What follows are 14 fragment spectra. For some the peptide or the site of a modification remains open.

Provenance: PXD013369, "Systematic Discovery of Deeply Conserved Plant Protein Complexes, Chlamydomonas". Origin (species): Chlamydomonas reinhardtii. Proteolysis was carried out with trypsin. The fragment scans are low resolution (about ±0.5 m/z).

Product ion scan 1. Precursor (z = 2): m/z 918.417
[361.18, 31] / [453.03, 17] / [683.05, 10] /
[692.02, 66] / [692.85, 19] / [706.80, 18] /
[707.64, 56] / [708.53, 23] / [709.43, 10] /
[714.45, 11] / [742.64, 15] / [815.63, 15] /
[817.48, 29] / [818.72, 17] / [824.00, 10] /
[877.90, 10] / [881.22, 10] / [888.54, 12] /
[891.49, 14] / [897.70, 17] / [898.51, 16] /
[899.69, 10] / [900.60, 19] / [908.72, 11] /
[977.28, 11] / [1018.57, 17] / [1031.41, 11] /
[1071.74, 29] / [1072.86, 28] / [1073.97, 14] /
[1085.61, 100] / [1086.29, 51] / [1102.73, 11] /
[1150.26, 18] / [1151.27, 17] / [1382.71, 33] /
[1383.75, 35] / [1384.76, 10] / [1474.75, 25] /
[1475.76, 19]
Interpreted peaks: 361.18 -> y2 +WR, 714.45 -> y5 +HTD, 1071.74 -> y8 +NNE, 1382.71 -> y11 +PTL, 692.02 -> y11++, 742.64 -> y12++ +T, 824.00 -> y13++ +Y, 453.03 -> b4, 1474.75 -> b13, 683.05 -> y11-H2O++, 1383.75 -> y11 13C, 1475.76 -> b13 13C
First choice: STYTPTLNNEHTDWR isolated at M+1 (90%)
Calculated mass: 1833.8282 Da; From protein: Nudix hydrolase domain-containing protein (CHLRE_12g551800v5, A0A2K3D649); Position in protein: 103-117; Precursor neutral mass: 1834.819 Da (M+1 peak); Order taken from the database: S1-T2, P5-L7, N8-E10, H11-D13, W14-R15

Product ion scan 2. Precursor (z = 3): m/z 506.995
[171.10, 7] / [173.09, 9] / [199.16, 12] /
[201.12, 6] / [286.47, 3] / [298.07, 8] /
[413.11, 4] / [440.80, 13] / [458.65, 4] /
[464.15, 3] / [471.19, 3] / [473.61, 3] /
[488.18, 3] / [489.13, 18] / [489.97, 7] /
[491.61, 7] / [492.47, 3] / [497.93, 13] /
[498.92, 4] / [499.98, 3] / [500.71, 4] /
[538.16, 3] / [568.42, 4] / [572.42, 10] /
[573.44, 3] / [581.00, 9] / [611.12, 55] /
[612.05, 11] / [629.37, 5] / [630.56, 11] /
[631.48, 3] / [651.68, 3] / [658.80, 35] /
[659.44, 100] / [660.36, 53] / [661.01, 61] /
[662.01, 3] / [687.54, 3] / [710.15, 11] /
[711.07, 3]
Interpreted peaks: 572.42 -> y5, 611.12 -> y11++, 710.15 -> y13++ +VV, 199.16 -> b2 +VV, 171.10 -> a2, 440.80 -> y12+++ or y8-H2O++, 573.44 -> y5 13C
First choice: VVVPKPVNLPSLKK isolated at M+1 (75%)
Precursor neutral mass: 1517.963 Da (M+1 peak)

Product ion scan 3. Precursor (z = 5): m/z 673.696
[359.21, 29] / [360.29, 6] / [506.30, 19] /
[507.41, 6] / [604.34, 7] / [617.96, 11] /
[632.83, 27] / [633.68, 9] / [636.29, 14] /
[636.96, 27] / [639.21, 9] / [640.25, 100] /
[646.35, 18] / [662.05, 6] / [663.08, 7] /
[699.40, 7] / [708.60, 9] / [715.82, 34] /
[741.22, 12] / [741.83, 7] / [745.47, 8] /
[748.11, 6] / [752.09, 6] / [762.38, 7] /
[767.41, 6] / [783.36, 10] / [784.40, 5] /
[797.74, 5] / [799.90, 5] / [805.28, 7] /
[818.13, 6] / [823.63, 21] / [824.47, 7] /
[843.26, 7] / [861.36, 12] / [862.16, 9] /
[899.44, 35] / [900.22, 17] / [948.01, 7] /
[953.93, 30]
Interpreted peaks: 359.21 -> y3 +PSR, 506.30 -> y4 +F, 783.36 -> y6 +NY, 640.25 -> b11++, 762.38 -> b13++ +MN, 823.63 -> b20+++, 861.36 -> b21+++ +I, 899.44 -> b22+++ +N, 360.29 -> y3 13C, 507.41 -> y4 13C, 784.40 -> y6 13C
First choice: APHHNNHHEGFMNFMHRDEEINYFPSR isolated at M+1 (75%)
Precursor neutral mass: 3363.444 Da (M+1 peak)

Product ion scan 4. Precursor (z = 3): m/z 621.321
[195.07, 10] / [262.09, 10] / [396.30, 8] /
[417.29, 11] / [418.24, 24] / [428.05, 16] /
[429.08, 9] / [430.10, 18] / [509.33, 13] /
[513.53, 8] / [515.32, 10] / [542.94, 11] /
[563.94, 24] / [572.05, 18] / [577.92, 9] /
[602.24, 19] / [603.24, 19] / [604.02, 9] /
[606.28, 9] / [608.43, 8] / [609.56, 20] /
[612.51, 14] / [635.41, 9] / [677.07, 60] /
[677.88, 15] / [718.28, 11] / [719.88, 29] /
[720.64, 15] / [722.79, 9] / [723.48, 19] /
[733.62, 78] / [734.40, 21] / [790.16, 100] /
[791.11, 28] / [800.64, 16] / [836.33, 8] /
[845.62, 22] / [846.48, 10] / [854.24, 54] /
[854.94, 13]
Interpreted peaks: 262.09 -> y2 +DK, 513.53 -> y8++, 577.92 -> y9++ +E, 677.07 -> y11++ +VV, 733.62 -> y12++ +L, 790.16 -> y13++ +L, 854.24 -> y14++ +Q, 602.24 -> y15+++ +P, 396.30 -> b4, 509.33 -> b5 +L, 608.43 -> b6 +V, 836.33 -> b8 +VE, 800.64 -> b14++
First choice: GPQLLVVELYDKEDDK isolated at M+1 (99%)
Calculated mass: 1859.9517 Da; From protein: Ribosome-recycling factor, chloroplastic (CHLRE_12g545177v5, A0A2K3D720); Position in protein: 155-170; Precursor neutral mass: 1860.941 Da (M+1 peak); Order taken from the database: L9-D14, D15-K16

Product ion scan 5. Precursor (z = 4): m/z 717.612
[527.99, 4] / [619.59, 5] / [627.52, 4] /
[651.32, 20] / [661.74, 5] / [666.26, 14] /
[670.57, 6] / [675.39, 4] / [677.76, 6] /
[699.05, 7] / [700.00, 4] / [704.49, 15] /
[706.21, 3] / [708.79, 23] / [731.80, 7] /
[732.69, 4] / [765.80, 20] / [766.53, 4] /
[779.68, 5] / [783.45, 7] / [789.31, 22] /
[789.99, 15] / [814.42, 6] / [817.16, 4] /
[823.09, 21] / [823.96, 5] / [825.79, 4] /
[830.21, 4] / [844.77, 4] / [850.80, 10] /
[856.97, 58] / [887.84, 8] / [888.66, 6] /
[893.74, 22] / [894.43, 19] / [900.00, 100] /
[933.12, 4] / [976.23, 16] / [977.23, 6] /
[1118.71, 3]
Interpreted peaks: 527.99 -> y10++, 651.32 -> y12++ +FV, 779.68 -> y14++ +QE, 830.21 -> y15++ +T, 894.43 -> y16++ +Q, 765.80 -> y20+++, 789.31 -> y21+++ +A, 823.09 -> y22+++ +T
First choice: GLETTATYDKQTQEFVVHSPTLTATK isolated at M+1 (65%)
Precursor neutral mass: 2866.419 Da (M+1 peak)

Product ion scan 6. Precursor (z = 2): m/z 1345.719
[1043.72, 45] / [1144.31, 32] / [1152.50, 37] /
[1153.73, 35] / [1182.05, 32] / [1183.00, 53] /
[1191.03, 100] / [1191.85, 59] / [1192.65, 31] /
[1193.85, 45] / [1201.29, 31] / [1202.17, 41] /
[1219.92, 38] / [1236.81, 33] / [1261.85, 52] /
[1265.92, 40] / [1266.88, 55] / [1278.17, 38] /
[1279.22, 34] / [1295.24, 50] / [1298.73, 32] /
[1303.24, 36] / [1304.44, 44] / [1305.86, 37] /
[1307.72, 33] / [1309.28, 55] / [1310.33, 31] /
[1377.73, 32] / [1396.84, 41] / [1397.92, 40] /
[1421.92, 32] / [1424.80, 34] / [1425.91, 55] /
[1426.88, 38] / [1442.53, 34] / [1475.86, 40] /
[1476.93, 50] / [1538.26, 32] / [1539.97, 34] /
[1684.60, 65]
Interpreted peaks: 1424.80 -> y13, 1152.50 -> b11
First choice: VLITAPAKDKDIPTFVVGVNEGDYK isolated at M+1 (25%)
Precursor neutral mass: 2689.423 Da (M+1 peak)

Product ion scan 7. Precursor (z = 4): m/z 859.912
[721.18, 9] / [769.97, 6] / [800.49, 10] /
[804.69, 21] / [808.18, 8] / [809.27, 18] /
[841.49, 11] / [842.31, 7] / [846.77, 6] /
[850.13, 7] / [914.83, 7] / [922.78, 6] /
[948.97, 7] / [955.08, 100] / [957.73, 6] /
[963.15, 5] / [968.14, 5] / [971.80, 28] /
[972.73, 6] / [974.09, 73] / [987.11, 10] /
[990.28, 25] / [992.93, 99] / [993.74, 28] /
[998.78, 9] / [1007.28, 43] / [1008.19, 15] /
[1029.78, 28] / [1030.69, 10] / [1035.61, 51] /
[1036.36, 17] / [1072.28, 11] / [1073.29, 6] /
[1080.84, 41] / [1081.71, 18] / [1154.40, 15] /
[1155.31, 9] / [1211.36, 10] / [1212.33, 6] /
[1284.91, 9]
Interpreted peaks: 850.13 -> y14++, 914.83 -> y15++ +E, 971.80 -> y16++ +N, 1007.28 -> y17++ +A, 1080.84 -> y18++ +F, 1154.40 -> y19++ +F, 769.97 -> y19+++, 1211.36 -> y20++ +N, 1284.91 -> y21++ +F, 992.93 -> y26+++, 1035.61 -> y27+++ +Q, 721.18 -> y12++ or y18+++
First choice: GFQQGGPPVFNFFANEEEESFHLVDNRPVK isolated at M+1 (75%); GFQQGGPPVFNFFANEEEESFHLVDN(deam)RPVK (10%)
The 1 Da shift has two readings: isotope or deamidation.
From protein: Eukaryotic translation initiation factor 3 subunit 7 (CHLRE_05g242300v5, A0A2K3DSI2); Position in protein: 59-88; Precursor neutral mass: 3435.619 Da (M+1 peak)

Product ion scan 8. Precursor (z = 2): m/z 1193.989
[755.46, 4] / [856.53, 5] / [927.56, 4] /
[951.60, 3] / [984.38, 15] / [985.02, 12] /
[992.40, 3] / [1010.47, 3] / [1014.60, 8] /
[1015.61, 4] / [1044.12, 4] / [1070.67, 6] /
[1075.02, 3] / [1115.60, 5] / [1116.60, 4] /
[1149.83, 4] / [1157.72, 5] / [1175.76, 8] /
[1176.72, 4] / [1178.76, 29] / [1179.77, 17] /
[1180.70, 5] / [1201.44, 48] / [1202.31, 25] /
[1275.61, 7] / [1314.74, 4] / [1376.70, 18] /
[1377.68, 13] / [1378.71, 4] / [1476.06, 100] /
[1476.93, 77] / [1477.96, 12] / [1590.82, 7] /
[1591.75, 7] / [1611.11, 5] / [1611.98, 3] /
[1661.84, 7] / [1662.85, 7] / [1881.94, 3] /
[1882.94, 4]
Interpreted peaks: 755.46 -> y6, 856.53 -> y7 +T, 927.56 -> y8 +A, 1014.60 -> y9 +S, 1115.60 -> y10 +T, 1275.61 -> y11 +C(cam), 1376.70 -> y12 +T, 1590.82 -> y14 +DV, 1661.84 -> y15 +A, 1881.94 -> y17 +GY, 1010.47 -> b9, 992.40 -> b9-H2O, 1015.61 -> y9 13C, 1116.60 -> y10 13C, 1377.68 -> y12 13C, 1591.75 -> y14 13C, 1662.85 -> y15 13C, 1882.94 -> y17 13C
First choice: C(cam)SWAGYADVTC(cam)TSATC(cam)SAYVR isolated at M+1 (99%)
Calculated mass: 2384.9824 Da; Precursor neutral mass: 2385.963 Da (M+1 peak); Order taken from the database: C1-A4, G5-Y6, D8-V9, C16-R21

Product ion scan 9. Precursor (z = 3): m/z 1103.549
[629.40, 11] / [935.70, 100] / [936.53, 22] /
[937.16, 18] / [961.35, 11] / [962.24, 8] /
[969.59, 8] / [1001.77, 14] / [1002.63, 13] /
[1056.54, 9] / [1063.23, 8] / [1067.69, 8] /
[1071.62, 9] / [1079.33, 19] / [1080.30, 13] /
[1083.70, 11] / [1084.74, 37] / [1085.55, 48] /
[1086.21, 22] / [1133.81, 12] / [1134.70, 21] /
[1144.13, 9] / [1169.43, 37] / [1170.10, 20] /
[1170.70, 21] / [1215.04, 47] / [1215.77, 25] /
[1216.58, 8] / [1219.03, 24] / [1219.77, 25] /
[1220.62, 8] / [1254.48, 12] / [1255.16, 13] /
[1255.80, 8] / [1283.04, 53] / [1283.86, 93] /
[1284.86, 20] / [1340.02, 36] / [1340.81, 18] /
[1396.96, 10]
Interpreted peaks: 1083.70 -> y20++, 1169.43 -> y22++ +AT, 1219.03 -> y23++ +V, 1254.48 -> y24++ +A, 1283.04 -> y25++ +G, 1340.02 -> y26++ +I, 629.40 -> b6, 969.59 -> b10
First choice: LSADELIGAVATYFLDQGAIGQ(deam)VHAAGDM(ox)TVR isolated at M+2 (35%); LSADELIGAVATYFLDQ(deam)GAIGQVHAAGDM(ox)TVR isolated at M+2 (30%); LSADELIGAVATYFLDQGAIGQVHAAGDM(ox)TVR isolated at M+3 (25%)
The 1 Da shift has two readings: isotope or deamidation.
From protein: Methanethiol oxidase (CHLRE_13g585000v5, A0A2K3D0M7); Position in protein: 358-389; Precursor neutral mass: 3307.625 Da (M+2 peak)

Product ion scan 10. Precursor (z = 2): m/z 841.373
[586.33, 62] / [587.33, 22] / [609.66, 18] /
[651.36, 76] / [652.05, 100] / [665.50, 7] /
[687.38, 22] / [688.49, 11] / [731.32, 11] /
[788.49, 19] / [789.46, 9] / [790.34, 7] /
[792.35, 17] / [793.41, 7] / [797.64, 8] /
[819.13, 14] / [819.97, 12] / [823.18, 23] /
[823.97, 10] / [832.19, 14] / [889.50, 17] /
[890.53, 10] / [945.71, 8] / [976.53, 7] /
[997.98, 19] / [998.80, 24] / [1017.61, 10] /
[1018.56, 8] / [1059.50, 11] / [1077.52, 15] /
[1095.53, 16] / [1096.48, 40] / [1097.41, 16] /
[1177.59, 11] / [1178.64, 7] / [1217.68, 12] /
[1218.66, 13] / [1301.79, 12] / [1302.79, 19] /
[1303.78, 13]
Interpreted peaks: 586.33 -> y4, 687.38 -> y5 +T, 788.49 -> y6 +T, 889.50 -> y7 +T, 1017.61 -> y9 +GA, 1177.59 -> y10 +C(cam), 792.35 -> b7, 1095.53 -> b10 +TTT, 976.53 -> b9-H2O, 1077.52 -> b10-H2O, 832.19 -> prec-H2O++, 587.33 -> y4 13C, 688.49 -> y5 13C, 789.46 -> y6 13C, 793.41 -> b7 13C, 890.53 -> y7 13C, 1018.56 -> y9 13C, 1178.64 -> y10 13C
First choice: TC(cam)LEC(cam)GATTTPQWR isolated at M+1 (99%)
Calculated mass: 1679.7396 Da; From protein: GATA-type domain-containing protein (CHLRE_08g358532v5, A0A2K3DG77); Position in protein: 394-407; Precursor neutral mass: 1680.731 Da (M+1 peak); Order taken from the database: T1-E4, G6-A7, P11-R14

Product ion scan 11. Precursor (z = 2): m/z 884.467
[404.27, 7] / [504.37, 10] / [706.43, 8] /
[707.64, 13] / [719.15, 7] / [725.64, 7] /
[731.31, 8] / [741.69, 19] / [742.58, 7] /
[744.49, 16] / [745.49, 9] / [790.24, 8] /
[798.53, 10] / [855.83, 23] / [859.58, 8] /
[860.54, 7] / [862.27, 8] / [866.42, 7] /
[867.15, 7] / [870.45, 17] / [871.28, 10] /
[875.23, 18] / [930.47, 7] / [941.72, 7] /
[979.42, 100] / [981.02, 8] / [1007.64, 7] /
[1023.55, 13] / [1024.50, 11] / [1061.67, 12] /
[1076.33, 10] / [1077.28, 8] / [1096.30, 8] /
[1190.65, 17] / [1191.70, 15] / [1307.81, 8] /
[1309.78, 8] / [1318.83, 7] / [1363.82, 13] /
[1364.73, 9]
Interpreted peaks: 404.27 -> y4, 744.49 -> y7 +KLV, 859.58 -> y8 +D, 930.47 -> y9 +A, 1061.67 -> y10 +M, 1190.65 -> y11 +E, 1318.83 -> y12 +K, 741.69 -> y13++ +Y, 706.43 -> b6, 1023.55 -> b9 +MAD, 1363.82 -> b12 +KLV, 875.23 -> prec-H2O++, 745.49 -> y7 13C, 1191.70 -> y11 13C, 1364.73 -> b12 13C
First choice: TAIYKEMADKLVAEGK isolated at M+1 (99%)
Calculated mass: 1765.9284 Da; From protein: glutamate--tRNA ligase (CHLRE_07g313700v5, A0A2K3DII9); Position in protein: 143-158; Precursor neutral mass: 1766.919 Da (M+1 peak); Order taken from the database: T1-I3, K10-V12, A13-K16

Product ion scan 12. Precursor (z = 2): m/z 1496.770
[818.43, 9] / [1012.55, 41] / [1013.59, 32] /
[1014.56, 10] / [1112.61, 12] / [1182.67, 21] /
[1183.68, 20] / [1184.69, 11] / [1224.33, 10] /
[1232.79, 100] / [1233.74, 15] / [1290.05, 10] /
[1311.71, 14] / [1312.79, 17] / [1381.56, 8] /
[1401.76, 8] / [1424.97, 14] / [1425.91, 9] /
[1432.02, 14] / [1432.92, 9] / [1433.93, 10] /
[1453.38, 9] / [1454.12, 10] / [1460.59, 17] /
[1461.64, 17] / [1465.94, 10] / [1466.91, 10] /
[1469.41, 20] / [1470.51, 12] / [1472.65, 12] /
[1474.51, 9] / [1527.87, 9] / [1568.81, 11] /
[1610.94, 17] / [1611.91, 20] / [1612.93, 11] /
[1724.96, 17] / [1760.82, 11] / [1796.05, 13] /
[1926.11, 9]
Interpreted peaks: 818.43 -> y6, 1012.55 -> y8 +GH, 1182.67 -> y10 +AV, 1311.71 -> y11 +E, 1610.94 -> y14 +DAL, 1013.59 -> y8 13C, 1611.91 -> y14 13C
First choice: TVVLDPITVEEAIDALEAVGHSFYVFR isolated at M+2 (90%)
Calculated mass: 2989.5437 Da; From protein: Sigma 54 modulation/S30EA ribosomal protein C-terminal domain-containing protein (CHLRE_05g237450v5, A0A2K3DSW0); Position in protein: 232-258; Precursor neutral mass: 2991.525 Da (M+2 peak); Order taken from the database: T1-I13, D14-L16, A18-V19, G20-H21, S22-R27

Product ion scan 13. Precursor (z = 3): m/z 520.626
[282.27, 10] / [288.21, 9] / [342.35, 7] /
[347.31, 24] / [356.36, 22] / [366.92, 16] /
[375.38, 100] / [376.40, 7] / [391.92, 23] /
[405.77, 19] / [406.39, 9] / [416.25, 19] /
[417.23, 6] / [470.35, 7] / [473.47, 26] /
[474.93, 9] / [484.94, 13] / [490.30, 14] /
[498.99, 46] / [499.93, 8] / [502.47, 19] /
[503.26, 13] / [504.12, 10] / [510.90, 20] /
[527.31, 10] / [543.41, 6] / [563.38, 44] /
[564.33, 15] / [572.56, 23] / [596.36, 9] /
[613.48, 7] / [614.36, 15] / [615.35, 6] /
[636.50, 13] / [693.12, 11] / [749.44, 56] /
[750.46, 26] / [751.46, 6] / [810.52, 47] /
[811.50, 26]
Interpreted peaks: 288.21 -> y2 +IR, 416.25 -> y3 +Q, 563.38 -> y4 +F, 282.27 -> y4++, 749.44 -> y5 +W, 375.38 -> y5++, 473.47 -> y7++ +PV, 527.31 -> b5, 614.36 -> b6 +S, 356.36 -> b7++ +P, 810.52 -> b8 +V, 405.77 -> b8++, 498.99 -> b9++ +W, 572.56 -> b10++ +F, 636.50 -> b11++ +Q, 693.12 -> b12++ +I, 596.36 -> b6-H2O, 347.31 -> b7-H2O++, 417.23 -> y3 13C, 564.33 -> y4 13C, 615.35 -> b6 13C, 750.46 -> y5 13C, 811.50 -> b8 13C
First choice: KLDAVSPVWFQIR isolated at M+1 (99%)
Calculated mass: 1557.8667 Da; From protein: Chitinase domain-containing protein 1 (CHLRE_03g200650v5, A8IXP6); Position in protein: 104-116; Precursor neutral mass: 1558.856 Da (M+1 peak); Order taken from the database: K1-V5

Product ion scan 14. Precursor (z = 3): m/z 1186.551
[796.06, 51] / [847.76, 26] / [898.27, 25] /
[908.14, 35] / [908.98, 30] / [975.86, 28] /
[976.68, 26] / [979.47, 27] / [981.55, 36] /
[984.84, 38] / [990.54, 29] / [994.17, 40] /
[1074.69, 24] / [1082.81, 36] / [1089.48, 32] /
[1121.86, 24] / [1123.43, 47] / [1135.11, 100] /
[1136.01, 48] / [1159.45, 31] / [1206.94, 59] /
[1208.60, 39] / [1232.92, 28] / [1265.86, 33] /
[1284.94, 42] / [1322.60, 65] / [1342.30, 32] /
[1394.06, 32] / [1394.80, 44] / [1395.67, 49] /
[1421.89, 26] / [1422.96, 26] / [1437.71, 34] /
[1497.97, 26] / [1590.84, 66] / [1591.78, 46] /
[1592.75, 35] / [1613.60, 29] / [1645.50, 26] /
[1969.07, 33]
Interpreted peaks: 979.47 -> y9, 1208.60 -> y11 +N(deam)N, 1394.80 -> y12 +W, 1590.84 -> y14 +PV, 796.06 -> y14++, 1284.94 -> y23++, 990.54 -> b9, 984.84 -> b18++, 1082.81 -> b20++ +PV, 1613.60 -> b29++, 1232.92 -> b22++ or b11-H2O, 1591.78 -> y14 13C
First choice: IRPSSAYNTPYWTTNSGAPVWN(deam)NNNSMTVGTR (30%); IRPSSAYNTPYWTTNSGAPVWNN(deam)NNSMTVGTR (25%)
The peaks do not settle the modification site.
Precursor neutral mass: 3556.631 Da